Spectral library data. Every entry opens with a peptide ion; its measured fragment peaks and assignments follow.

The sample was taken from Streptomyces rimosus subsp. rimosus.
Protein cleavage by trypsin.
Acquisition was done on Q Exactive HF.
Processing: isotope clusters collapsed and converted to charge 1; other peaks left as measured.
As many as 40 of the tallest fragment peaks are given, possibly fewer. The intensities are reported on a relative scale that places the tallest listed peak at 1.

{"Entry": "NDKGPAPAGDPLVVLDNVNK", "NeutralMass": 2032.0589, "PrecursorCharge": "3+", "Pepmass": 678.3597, "masses": [2035.05, 1133.56, 1121.56, 1113.62, 1110.66, 1062.53, 1037.55, 1037.52, 1020.48, 1015.57, 965.47, 923.42, 900.52, 852.46, 801.45, 767.42, 755.45, 705.35, 702.38, 694.35, 688.39, 589.30, 583.29, 566.26, 474.27, 446.27, 442.23, 341.15, 310.21, 263.07, 261.16, 226.12, 211.14, 183.15, 175.12, 171.11, 169.10, 155.08, 147.11, 143.12], "heights": [0.75, 0.25, 0.16, 0.93, 0.17, 0.16, 0.20, 0.31, 0.19, 0.38, 0.26, 1.00, 0.73, 0.14, 1.00, 0.15, 0.27, 0.14, 0.69, 0.15, 0.21, 0.40, 0.34, 0.19, 0.23, 0.14, 0.15, 0.62, 0.20, 0.14, 0.32, 0.16, 0.30, 0.33, 0.27, 0.26, 0.14, 0.15, 0.15, 0.28], "ann": ["", "b12", "", "", "y10", "", "", "", "b11", "", "", "b10", "y8", "", "y7", "", "", "", "y6", "", "", "y5", "b6", "b6-NH3", "y4", "", "internal-VLDN", "b3-NH3", "internal-PLV", "", "y2", "internal-GPA", "internal-PL", "internal-PL-CO", "", "", "internal-PA", "internal-GP", "y1", ""]}
Match probability: 99%

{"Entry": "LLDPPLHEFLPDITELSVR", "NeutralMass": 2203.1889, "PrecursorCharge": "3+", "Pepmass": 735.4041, "masses": [1863.00, 1844.99, 1765.95, 1667.90, 1555.82, 1418.75, 1387.73, 1289.71, 1209.64, 1175.65, 1142.65, 1062.56, 1046.53, 1034.56, 1029.56, 949.48, 947.54, 836.40, 835.46, 817.48, 806.46, 732.41, 721.37, 704.40, 693.37, 603.35, 574.30, 527.26, 474.31, 445.26, 361.22, 342.20, 326.17, 308.20, 267.11, 227.18, 213.09, 199.18, 185.09, 175.12], "heights": [1.00, 0.07, 0.07, 0.15, 0.11, 0.11, 0.03, 0.13, 0.05, 0.09, 0.07, 0.13, 0.09, 0.03, 0.62, 0.07, 0.03, 0.03, 0.07, 0.20, 0.08, 0.03, 0.13, 0.26, 0.05, 0.10, 0.10, 0.04, 0.11, 0.07, 0.04, 0.07, 0.05, 0.03, 0.03, 0.10, 0.14, 0.30, 0.04, 0.08], "ann": ["y16", "y16-H2O", "y15", "", "y13", "y12", "b12", "y11", "", "b10", "y10", "b9", "", "a9", "y9", "", "", "", "", "y7", "", "", "internal-PPLHEF", "y6", "", "y5", "internal-PPLHE", "internal-LHEF", "y4", "internal-PPLH", "y3", "b3", "internal-LDP", "internal-PPL", "internal-HE", "b2", "internal-DP", "a2", "internal-DP-CO", "y1"]}
Match probability: 99%

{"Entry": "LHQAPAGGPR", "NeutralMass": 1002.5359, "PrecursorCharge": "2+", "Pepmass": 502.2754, "masses": [1003.54, 890.46, 855.42, 764.42, 753.40, 742.39, 736.38, 735.39, 625.34, 608.32, 554.31, 537.28, 517.28, 450.25, 379.21, 371.70, 365.16, 329.19, 312.17, 266.13, 263.07, 255.15, 251.15, 249.10, 237.13, 234.12, 226.12, 223.16, 191.08, 178.13, 175.12, 166.06, 155.09, 138.07, 129.10, 110.07, 86.10, 84.08, 74.06, 70.07], "heights": [0.16, 0.40, 0.18, 0.09, 1.00, 0.10, 0.19, 0.06, 0.53, 0.04, 0.41, 0.05, 0.07, 0.04, 0.23, 0.10, 0.05, 0.06, 0.03, 0.10, 0.04, 0.05, 0.94, 0.05, 0.03, 0.27, 0.03, 0.23, 0.03, 0.06, 0.06, 0.39, 0.05, 0.03, 0.17, 0.41, 0.05, 0.13, 0.03, 0.14], "ann": ["p", "y9", "", "", "y8", "", "y8-NH3", "", "y7", "y7-NH3", "y6", "y6-NH3", "", "b4", "b3", "", "", "y3", "y3-NH3", "internal-HQ", "", "y2-NH3", "b2", "", "", "", "internal-PAG", "a2", "", "", "y1", "", "", "", "", "Imm-H", "Imm-L/I", "", "", "Imm-P"]}
Match probability: 99%

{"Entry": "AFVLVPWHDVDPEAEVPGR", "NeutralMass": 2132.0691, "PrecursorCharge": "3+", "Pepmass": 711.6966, "masses": [1702.82, 1603.75, 1506.70, 1404.82, 1320.62, 1197.72, 1183.56, 1084.64, 1068.54, 985.57, 969.46, 886.50, 854.44, 841.49, 787.43, 757.39, 750.32, 635.30, 628.34, 615.38, 606.30, 557.31, 536.22, 499.30, 467.19, 431.27, 428.26, 421.25, 421.20, 393.25, 329.19, 318.18, 284.14, 253.09, 219.11, 213.16, 208.11, 191.12, 185.17, 175.12], "heights": [0.18, 0.70, 0.18, 0.85, 0.66, 0.16, 0.31, 0.09, 0.18, 0.35, 0.22, 0.37, 1.00, 0.09, 0.26, 0.09, 0.35, 0.11, 0.27, 0.11, 0.09, 0.12, 0.13, 0.22, 0.16, 0.15, 0.17, 0.16, 0.07, 0.18, 0.26, 0.47, 0.07, 0.09, 0.55, 0.17, 0.13, 0.40, 0.17, 0.17], "ann": ["y15", "y14", "y13", "", "y12", "", "y11", "", "y10", "", "y9", "", "y8", "", "", "y7", "internal-PWHDVD", "internal-PWHDV", "y6", "", "", "y5", "internal-PWHD", "", "internal-HDVD", "b4", "y4", "", "internal-PWH", "", "y3", "b3", "internal-PW", "internal-HD", "b2", "internal-VL", "", "a2", "internal-VL-CO", "y1"]}
Match probability: 99%

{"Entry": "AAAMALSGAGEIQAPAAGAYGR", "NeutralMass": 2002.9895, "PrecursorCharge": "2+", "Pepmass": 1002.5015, "masses": [2003.14, 1802.93, 1738.93, 1659.86, 1588.81, 1475.73, 1457.71, 1388.70, 1331.68, 1260.64, 1203.62, 1138.56, 1087.65, 1074.57, 993.57, 961.49, 944.47, 930.43, 833.43, 762.39, 744.37, 673.34, 594.30, 529.28, 523.27, 484.26, 458.25, 416.20, 413.22, 398.24, 395.21, 388.20, 371.18, 345.16, 340.20, 285.16, 274.12, 232.14, 214.12, 175.12], "heights": [1.00, 0.03, 0.03, 0.06, 0.13, 0.36, 0.03, 0.27, 0.09, 0.29, 0.06, 0.03, 0.04, 0.17, 0.03, 0.16, 0.03, 0.02, 0.15, 0.28, 0.04, 0.02, 0.03, 0.03, 0.06, 0.03, 0.03, 0.08, 0.02, 0.04, 0.03, 0.03, 0.03, 0.07, 0.02, 0.04, 0.03, 0.03, 0.07, 0.05], "ann": ["", "", "", "y18", "y17", "y16", "y16-H2O", "y15", "y14", "y13", "y12", "", "", "y11", "", "y10", "y10-NH3", "b11", "y9", "y8", "b9", "b8", "y6", "b6", "y5", "", "", "b5", "", "", "y3", "a5", "", "b4", "", "", "internal-AAM", "y2", "b3", "y1"]}
Match probability: 99%

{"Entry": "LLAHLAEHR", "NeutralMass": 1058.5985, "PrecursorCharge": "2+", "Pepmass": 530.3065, "masses": [946.52, 833.44, 762.40, 625.34, 513.25, 512.26, 441.22, 435.27, 407.28, 400.22, 344.17, 331.20, 322.19, 312.18, 288.20, 287.14, 274.19, 271.18, 269.13, 253.17, 251.15, 232.14, 227.18, 223.16, 215.12, 209.10, 199.18, 192.08, 191.08, 185.17, 181.11, 175.12, 159.09, 158.09, 147.11, 129.10, 112.09, 110.07, 86.10, 84.08], "heights": [0.20, 0.86, 1.00, 0.73, 0.08, 0.44, 0.07, 0.14, 0.11, 0.07, 0.07, 0.49, 0.20, 0.51, 0.13, 0.08, 0.07, 0.07, 0.05, 0.05, 0.11, 0.18, 0.31, 0.07, 0.05, 0.29, 0.47, 0.06, 0.07, 0.08, 0.12, 0.96, 0.06, 0.13, 0.11, 0.17, 0.08, 0.61, 0.66, 0.17], "ann": ["y8", "y7", "y6", "y5", "", "y4", "y3", "b4", "a4", "", "", "", "internal-LAH", "y2", "", "", "", "", "", "", "internal-HL", "", "b2", "internal-HL-CO", "", "internal-AH", "a2", "", "", "", "internal-AH-CO", "y1", "", "y1-NH3", "", "", "Imm-R-NH3", "Imm-H", "Imm-L/I", ""]}
Match probability: 99%